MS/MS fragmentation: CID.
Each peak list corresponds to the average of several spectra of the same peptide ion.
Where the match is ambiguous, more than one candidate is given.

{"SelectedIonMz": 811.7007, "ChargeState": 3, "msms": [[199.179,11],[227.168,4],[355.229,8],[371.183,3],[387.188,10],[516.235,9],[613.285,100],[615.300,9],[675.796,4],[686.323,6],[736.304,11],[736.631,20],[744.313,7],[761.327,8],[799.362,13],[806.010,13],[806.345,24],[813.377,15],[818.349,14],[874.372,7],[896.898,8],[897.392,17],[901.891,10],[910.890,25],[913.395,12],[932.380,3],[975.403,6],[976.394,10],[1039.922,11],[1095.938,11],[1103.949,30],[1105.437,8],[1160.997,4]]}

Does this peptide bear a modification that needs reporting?
Reportable modification: yes; oxidation on M8.

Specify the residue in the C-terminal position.
Arginine (R)

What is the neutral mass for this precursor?
2432.080 Da, where the mass equals 3 times (m/z − 1.00728).

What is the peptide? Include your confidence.
* IIQESDIM[Oxidation]KEDDSNWPEPDR | 99%

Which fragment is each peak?
y5: 613.285
y18^2+: 1103.949
b15^2+: 910.890
precursor-NH3^3+ isotope: 806.345
y18^3+ isotope: 736.631
y6: 799.362
precursor-NH3^3+: 806.010
y7: 913.395
y18^3+: 736.304
a2: 199.179
y17^2+: 1039.922
y3: 387.188
b15-H2O^2+: 901.891
y4: 516.235
b3: 355.229
y12^2+: 744.313
y14^2+: 874.372
y16^2+: 975.403
b6: 686.323
b2: 227.168
internal IQE: 371.183